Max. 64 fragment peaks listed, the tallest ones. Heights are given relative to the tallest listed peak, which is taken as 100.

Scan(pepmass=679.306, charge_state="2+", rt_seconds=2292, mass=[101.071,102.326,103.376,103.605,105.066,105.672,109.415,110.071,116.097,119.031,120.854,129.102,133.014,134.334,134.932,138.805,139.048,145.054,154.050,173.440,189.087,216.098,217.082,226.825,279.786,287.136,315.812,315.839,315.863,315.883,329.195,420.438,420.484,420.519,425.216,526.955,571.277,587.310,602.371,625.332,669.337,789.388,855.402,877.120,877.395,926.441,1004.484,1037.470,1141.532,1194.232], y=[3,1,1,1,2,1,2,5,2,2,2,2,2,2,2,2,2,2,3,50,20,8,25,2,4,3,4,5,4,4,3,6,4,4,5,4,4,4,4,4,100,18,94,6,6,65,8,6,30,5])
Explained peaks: 425.216 [y3] | 669.337 [y5] | 855.402 [y7] | 926.441 [y8] | 1141.532 [y10] | 217.082 [b2] | 1037.470 [y9-NH3] | 189.087 [a2] | 216.098 [int(SQ)] | 287.136 [int(SQA)] | 101.071 [imm. Q]
Peptide matches:
#1 SESQAGEPFRSY, 90%
PTMs: none | Calculated mass: 1356.5946 Da | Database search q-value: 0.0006 | From protein: Dynein axonemal assembly factor 9 (DNAAF9, Q5TEA3) | Protein positions: 257-268 | Species: Homo sapiens | Observed mass: 1356.597 Da | Stretches of unproven order: S1-E2, S3-Q4, G6-E7, P8-F9, R10-Y12

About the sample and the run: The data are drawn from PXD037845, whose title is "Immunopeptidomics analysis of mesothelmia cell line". The biological source of the sample is Homo sapiens. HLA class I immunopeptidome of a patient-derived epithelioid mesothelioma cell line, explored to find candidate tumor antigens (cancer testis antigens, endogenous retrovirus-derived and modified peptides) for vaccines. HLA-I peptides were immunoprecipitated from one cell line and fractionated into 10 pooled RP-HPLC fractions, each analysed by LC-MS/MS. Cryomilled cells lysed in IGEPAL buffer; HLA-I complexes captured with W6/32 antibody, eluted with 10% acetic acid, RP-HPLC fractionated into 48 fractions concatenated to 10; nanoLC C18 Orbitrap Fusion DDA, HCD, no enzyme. Measurement was carried out with no protease digestion. MS/MS acquired on Orbitrap Fusion.